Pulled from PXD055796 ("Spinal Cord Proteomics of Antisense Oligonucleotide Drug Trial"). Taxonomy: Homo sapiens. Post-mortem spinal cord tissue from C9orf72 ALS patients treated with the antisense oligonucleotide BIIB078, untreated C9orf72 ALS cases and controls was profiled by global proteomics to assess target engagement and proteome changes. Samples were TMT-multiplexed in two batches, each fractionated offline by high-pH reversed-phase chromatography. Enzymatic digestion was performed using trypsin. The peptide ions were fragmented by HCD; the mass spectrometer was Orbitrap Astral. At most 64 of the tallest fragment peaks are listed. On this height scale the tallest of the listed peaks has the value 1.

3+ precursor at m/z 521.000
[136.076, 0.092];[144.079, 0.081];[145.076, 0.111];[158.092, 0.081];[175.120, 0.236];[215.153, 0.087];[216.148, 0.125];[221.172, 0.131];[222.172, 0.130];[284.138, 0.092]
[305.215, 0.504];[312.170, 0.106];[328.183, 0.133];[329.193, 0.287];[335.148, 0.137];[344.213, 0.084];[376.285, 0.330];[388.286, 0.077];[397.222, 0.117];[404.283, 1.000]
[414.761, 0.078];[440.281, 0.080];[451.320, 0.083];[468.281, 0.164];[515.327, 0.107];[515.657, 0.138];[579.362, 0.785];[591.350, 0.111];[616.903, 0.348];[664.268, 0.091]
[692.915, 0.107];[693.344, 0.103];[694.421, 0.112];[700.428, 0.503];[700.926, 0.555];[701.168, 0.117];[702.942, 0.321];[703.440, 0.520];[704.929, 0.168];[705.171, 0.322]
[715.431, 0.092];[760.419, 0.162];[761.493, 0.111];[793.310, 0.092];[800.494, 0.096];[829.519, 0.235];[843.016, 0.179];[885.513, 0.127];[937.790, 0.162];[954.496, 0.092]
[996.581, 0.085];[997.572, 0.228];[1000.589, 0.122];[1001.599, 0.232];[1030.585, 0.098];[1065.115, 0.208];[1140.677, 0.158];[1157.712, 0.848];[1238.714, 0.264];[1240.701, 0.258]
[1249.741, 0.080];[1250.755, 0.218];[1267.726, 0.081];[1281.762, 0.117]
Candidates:
1. [TMTpro]-VPWLK[TMTpro]PGR	95%
Modified residues: a TMTpro tag on the N-terminus and a TMTpro tag on K5
Matched intensity: 40%
From protein: Isoform 3 of Myelin basic protein (MBP, P02686-3)
Protein's organism: Homo sapiens
Neutral mass: 1559.978 Da
Residues the ladder does not order: P2-L4, P6-G7
Assignments: y1 at 175.120 | y3 at 329.193 | y4 at 761.493 | y7 at 1157.712 | y7^2 at 579.362 | b1 at 404.283 | b4 at 800.494 | b5^2 at 616.903 | y1-17 at 158.092 | y3-17 at 312.170 | y7-17 at 1140.677 | a1 at 376.285 | precursor-17^3 at 515.327 | internal-PWL at 397.222 | tag ion at 305.215 | precursor-17^3 13C at 515.657